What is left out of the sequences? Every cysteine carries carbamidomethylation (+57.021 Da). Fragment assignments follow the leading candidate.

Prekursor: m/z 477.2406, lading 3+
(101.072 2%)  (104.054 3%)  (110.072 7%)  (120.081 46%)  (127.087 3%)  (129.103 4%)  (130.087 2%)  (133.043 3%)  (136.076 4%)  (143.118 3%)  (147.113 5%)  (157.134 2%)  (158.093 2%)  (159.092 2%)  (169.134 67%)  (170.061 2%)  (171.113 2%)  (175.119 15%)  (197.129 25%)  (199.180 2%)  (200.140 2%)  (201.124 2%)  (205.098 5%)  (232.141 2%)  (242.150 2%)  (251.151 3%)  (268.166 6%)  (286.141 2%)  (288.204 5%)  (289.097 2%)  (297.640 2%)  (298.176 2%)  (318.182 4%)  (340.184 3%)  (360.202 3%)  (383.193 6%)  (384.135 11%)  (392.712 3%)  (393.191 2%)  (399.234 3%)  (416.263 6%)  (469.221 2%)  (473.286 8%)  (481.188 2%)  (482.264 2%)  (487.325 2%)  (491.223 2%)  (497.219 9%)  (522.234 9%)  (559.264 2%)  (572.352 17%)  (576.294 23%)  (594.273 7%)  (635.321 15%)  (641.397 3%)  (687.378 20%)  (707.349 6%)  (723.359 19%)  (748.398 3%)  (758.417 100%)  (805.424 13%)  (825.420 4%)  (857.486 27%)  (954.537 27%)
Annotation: 101.072 (imm(Q)), 104.054 (imm(M)), 110.072 (imm(H)), 120.081 (imm(F)), 133.043 (imm(C(cam))), 158.093 (y1-NH3), 175.119 (y1), 288.204 (y2), 297.640 (b5++), 384.135 (b3), 399.234 (y3-NH3), 416.263 (y3), 469.221 (a4), 497.219 (b4), 559.264 (y4-NH3), 576.294 (y4), 594.273 (b5), 707.349 (b6), 723.359 (y5)
Peptide: MDHLPIFCQLR, probability 0.99
Chemical formula: C63H100N18O16S2
Precursor mass error: -0.4 ppm
Intensity explained: 29%
Bond coverage: 8 of 10
Stretches of unproven order: M1-H3

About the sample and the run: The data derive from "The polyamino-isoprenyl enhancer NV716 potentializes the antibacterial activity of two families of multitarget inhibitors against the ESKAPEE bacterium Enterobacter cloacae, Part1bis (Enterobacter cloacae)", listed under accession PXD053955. Taxon: Enterobacter cloacae. The sample: strain: ATCC 23355; material: cell lysate; extract: streptavidin enrichment of click-labelled proteins. For digestion, trypsin was used. Recorded on Q Exactive Plus. Charge deconvolution was applied to those fragments whose charge was readable.